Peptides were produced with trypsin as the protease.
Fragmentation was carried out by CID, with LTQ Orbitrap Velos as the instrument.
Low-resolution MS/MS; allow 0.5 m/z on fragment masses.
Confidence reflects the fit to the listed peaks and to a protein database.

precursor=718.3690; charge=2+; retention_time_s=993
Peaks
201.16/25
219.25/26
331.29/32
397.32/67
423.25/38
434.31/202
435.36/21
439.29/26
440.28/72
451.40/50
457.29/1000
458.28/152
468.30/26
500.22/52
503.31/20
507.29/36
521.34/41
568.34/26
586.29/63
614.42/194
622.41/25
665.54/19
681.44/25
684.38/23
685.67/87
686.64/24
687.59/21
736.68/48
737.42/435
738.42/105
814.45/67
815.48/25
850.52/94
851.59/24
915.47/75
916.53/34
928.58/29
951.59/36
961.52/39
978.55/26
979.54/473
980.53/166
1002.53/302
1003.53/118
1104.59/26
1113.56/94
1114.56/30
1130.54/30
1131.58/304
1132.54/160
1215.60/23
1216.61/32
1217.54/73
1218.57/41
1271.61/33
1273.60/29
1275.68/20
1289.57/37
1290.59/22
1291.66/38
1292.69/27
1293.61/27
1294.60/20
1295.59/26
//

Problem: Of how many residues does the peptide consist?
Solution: Length: 11 residues.

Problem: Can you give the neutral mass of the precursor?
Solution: Multiplying (m/z − 1.00728) by 2 gives a neutral mass of 1434.723 Da.

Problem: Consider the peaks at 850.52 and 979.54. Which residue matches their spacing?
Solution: Here the gap is 129.02, a match for glutamate (E) with its residue mass of 129.04.

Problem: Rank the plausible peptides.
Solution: [iTRAQ8plex]-ESTDLEPGAGR, very strong

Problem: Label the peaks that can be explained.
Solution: 434.31 = b1+ | 435.36 = b1+ isotope | 439.29 = y5-H2O+ | 440.28 = y5-NH3+ | 457.29 = y5+ | 503.31 = b2-H2O+ | 521.34 = b2+ | 568.34 = y6-H2O+ | 586.29 = y6+ | 622.41 = b3+ | 681.44 = y7-H2O+ | 737.42 = b4+ | 738.42 = b4+ isotope | 814.45 = y8+ | 815.48 = y8+ isotope | 850.52 = b5+ | 851.59 = b5+ isotope | 915.47 = y9+ | 916.53 = y9+ isotope | 951.59 = a6+ | 961.52 = b6-H2O+ | 979.54 = b6+ | 980.53 = b6+ isotope | 1002.53 = y10+ | 1003.53 = y10+ isotope

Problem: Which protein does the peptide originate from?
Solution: Dedicator of cytokinesis 8 (Dock8, A0A8I6A829, Rattus norvegicus), residues 423 to 433; the same sequence is also encoded elsewhere (other genes: 1).

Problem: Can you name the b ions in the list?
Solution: b1, b2, b3, b4, b5 and b6.

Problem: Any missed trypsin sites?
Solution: Zero.

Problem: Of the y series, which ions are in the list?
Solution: y5, y6, y8, y9 and y10.